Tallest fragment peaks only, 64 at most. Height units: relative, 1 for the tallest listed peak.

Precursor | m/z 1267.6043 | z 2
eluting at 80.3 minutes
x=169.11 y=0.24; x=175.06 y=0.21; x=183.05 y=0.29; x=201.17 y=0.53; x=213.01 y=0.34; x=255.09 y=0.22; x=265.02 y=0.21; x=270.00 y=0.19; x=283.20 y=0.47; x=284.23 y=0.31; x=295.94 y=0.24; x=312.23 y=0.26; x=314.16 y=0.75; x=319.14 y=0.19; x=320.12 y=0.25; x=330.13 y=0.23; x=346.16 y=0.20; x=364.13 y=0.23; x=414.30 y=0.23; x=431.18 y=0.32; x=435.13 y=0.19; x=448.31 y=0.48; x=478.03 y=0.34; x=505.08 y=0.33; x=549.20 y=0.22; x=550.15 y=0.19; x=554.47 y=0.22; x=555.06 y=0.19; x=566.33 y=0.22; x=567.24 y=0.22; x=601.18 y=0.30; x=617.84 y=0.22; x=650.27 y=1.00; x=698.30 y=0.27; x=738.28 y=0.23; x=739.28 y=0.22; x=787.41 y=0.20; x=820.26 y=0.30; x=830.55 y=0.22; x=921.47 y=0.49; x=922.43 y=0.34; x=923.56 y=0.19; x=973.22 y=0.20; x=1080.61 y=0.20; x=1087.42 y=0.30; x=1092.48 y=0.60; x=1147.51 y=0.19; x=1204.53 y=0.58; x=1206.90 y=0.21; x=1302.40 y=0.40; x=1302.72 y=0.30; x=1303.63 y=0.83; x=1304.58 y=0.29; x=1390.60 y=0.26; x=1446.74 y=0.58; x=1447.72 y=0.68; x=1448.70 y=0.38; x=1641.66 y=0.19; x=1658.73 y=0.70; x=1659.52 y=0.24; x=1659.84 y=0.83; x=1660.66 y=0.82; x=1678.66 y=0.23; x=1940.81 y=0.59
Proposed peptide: VTETYPANPNGSPN(+0.98)GITAVTTESGR, probability 60%; else VTETYPANPN(+0.98)GSPNGITAVTTESGR, probability 10%; else something else, probability 30%
The site of the modification is ambiguous.
Neutral mass: 2533.194 Da
Fragment matches, taking the likeliest candidate:
x=169.11 y=0.24 unknown; x=175.06 y=0.21 y1; x=183.05 y=0.29 b2-H2O; x=201.17 y=0.53 b2; x=213.01 y=0.34 unknown; x=255.09 y=0.22 unknown; x=265.02 y=0.21 unknown; x=270.00 y=0.19 unknown; x=283.20 y=0.47 unknown; x=284.23 y=0.31 unknown; x=295.94 y=0.24 unknown; x=312.23 y=0.26 b3-H2O; x=314.16 y=0.75 unknown; x=319.14 y=0.19 y3; x=320.12 y=0.25 unknown; x=330.13 y=0.23 b3; x=346.16 y=0.20 unknown; x=364.13 y=0.23 unknown; x=414.30 y=0.23 unknown; x=431.18 y=0.32 b4; x=435.13 y=0.19 unknown; x=448.31 y=0.48 y4; x=478.03 y=0.34 unknown; x=505.08 y=0.33 unknown; x=549.20 y=0.22 y5; x=550.15 y=0.19 unknown; x=554.47 y=0.22 unknown; x=555.06 y=0.19 unknown; x=566.33 y=0.22 a5; x=567.24 y=0.22 unknown; x=601.18 y=0.30 unknown; x=617.84 y=0.22 unknown; x=650.27 y=1.00 y6; x=698.30 y=0.27 unknown; x=738.28 y=0.23 unknown; x=739.28 y=0.22 unknown; x=787.41 y=0.20 unknown; x=820.26 y=0.30 y8; x=830.55 y=0.22 unknown; x=921.47 y=0.49 y9; x=922.43 y=0.34 y9 M+1; x=923.56 y=0.19 unknown; x=973.22 y=0.20 unknown; x=1080.61 y=0.20 unknown; x=1087.42 y=0.30 b10; x=1092.48 y=0.60 unknown; x=1147.51 y=0.19 unknown; x=1204.53 y=0.58 unknown; x=1206.90 y=0.21 unknown; x=1302.40 y=0.40 unknown; x=1302.72 y=0.30 unknown; x=1303.63 y=0.83 y13; x=1304.58 y=0.29 y13 M+1; x=1390.60 y=0.26 y14; x=1446.74 y=0.58 unknown; x=1447.72 y=0.68 y15; x=1448.70 y=0.38 y15 M+1; x=1641.66 y=0.19 y17-NH3; x=1658.73 y=0.70 y17; x=1659.52 y=0.24 unknown; x=1659.84 y=0.83 unknown; x=1660.66 y=0.82 unknown; x=1678.66 y=0.23 unknown; x=1940.81 y=0.59 y20

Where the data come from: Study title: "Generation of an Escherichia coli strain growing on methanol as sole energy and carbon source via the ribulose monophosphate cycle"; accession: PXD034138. This one is from Escherichia coli. The sample: material: cells. Peptides were produced with trypsin as the protease. The measurements were made on Orbitrap Fusion Lumos. The fragment scans are low resolution (about ±0.5 m/z).